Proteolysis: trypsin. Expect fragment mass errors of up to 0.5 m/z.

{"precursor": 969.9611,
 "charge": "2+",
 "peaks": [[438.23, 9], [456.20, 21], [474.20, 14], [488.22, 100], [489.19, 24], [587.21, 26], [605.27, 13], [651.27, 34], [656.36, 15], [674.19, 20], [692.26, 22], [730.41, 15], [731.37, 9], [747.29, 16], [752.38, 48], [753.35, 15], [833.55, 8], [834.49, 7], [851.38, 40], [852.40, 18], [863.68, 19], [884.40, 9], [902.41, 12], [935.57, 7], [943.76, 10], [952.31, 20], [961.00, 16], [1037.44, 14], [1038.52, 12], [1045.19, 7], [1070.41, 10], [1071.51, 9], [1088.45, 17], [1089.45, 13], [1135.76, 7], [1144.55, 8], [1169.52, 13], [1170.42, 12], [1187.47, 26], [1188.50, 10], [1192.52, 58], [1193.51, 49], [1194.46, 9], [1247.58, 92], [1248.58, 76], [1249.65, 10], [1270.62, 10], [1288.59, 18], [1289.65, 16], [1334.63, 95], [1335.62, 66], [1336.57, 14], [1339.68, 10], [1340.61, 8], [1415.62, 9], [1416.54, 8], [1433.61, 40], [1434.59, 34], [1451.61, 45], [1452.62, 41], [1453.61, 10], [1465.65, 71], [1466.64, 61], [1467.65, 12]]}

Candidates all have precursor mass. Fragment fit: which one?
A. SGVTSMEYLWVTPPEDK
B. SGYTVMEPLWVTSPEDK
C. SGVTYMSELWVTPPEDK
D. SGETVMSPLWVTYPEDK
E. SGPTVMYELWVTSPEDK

Final answer: D, SGETVMSPLWVTYPEDK. Matched b and y ions per candidate: 4 for A, 4 for B, 3 for C, 17 for D and 3 for E.

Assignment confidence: high, 99%
Ions assigned: b5-H2O+ at 456.20 | b5+ at 474.20 | y4+ at 488.22 | y4+ M+1 at 489.19 | b6-H2O+ at 587.21 | b6+ at 605.27 | y5+ at 651.27 | b7-H2O+ at 674.19 | b7+ at 692.26 | y6+ at 752.38 | y6+ M+1 at 753.35 | y14++ at 833.55 | y7+ at 851.38 | y7+ M+1 at 852.40 | b9-H2O+ at 884.40 | b9+ at 902.41 | prec-H2O++ at 961.00 | y8+ at 1037.44 | b10-H2O+ at 1070.41 | b10+ at 1088.45 | b10+ M+1 at 1089.45 | b11-H2O+ at 1169.52 | b11-H2O+ M+1 at 1170.42 | b11+ at 1187.47 | b11+ M+1 at 1188.50 | y10+ at 1247.58 | y10+ M+1 at 1248.58 | b12-H2O+ at 1270.62 | b12+ at 1288.59 | b12+ M+1 at 1289.65 | y11+ at 1334.63 | y11+ M+1 at 1335.62 | b13-H2O+ at 1433.61 | b13-H2O+ M+1 at 1434.59 | b13+ at 1451.61 | b13+ M+1 at 1452.62 | y12+ at 1465.65 | y12+ M+1 at 1466.64